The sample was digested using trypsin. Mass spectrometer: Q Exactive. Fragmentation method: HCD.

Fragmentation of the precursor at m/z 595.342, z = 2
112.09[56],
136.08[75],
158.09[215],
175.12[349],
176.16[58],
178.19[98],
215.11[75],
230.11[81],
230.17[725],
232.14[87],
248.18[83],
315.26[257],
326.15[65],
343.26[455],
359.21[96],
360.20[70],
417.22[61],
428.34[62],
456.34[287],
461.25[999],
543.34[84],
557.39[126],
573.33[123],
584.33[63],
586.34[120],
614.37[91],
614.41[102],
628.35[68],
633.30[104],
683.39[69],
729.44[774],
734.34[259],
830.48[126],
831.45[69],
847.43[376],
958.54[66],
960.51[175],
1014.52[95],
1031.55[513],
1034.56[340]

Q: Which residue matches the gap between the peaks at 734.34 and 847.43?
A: Between the peaks lies a gap of 113.09, matching leucine or isoleucine (L/I), for which the residue mass is 113.08.

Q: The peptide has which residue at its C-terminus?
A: Arginine (R)

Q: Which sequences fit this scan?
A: (tmt)-LLTGDTQGR
Probability correct: 0.99
Other possibilities: none close

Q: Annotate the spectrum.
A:
  175.12 y1
  232.14 y2
  360.20 y3
  461.25 y4
  633.30 y6
  734.34 y7
  847.43 y8
  343.26 b1
  456.34 b2
  557.39 b3
  614.41 b4
  729.44 b5
  830.48 b6
  958.54 b7
  158.09 y1-NH3
  215.11 y2-NH3
  315.26 a1
  428.34 a2
  586.34 precursor-H2O 2+
  230.11 int(TQ)
  112.09 imm R-NH3
  230.17 cleaved tag

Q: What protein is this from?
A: Alpha-1B-glycoprotein (A1BG, P04217), residues 82 to 90.

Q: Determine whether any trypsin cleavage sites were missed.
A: No, none.

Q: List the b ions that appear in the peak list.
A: b1, b2, b3, b4, b5, b6 and b7.